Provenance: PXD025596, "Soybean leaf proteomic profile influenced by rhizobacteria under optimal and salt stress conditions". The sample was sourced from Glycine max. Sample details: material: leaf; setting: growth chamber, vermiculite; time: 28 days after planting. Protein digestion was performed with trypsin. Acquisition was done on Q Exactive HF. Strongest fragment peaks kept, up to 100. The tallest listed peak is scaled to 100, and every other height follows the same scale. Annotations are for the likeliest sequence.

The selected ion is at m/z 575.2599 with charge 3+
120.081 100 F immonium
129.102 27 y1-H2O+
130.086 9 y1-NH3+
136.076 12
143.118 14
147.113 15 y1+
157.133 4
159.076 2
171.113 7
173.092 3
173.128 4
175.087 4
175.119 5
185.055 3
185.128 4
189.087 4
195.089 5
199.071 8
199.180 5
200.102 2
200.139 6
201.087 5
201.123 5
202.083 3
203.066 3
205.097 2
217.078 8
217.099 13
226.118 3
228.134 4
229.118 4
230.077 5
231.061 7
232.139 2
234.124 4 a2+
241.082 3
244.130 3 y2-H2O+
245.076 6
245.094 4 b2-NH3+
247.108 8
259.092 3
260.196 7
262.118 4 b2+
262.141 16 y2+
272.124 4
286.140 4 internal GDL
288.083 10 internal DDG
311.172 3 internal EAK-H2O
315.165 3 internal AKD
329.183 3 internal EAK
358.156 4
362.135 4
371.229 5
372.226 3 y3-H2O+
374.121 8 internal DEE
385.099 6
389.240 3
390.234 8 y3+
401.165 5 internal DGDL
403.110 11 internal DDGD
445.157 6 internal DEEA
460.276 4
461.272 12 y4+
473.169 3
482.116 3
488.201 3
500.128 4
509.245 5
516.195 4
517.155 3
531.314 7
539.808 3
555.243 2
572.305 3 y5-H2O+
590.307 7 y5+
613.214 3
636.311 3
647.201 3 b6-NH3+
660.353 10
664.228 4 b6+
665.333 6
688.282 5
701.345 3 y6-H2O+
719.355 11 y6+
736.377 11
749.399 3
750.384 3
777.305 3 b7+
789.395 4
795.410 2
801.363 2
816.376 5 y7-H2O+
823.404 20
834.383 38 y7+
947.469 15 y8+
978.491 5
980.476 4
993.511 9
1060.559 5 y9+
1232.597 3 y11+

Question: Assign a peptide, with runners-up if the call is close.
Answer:
  FNDDGDLIDEEAKDK: 0.99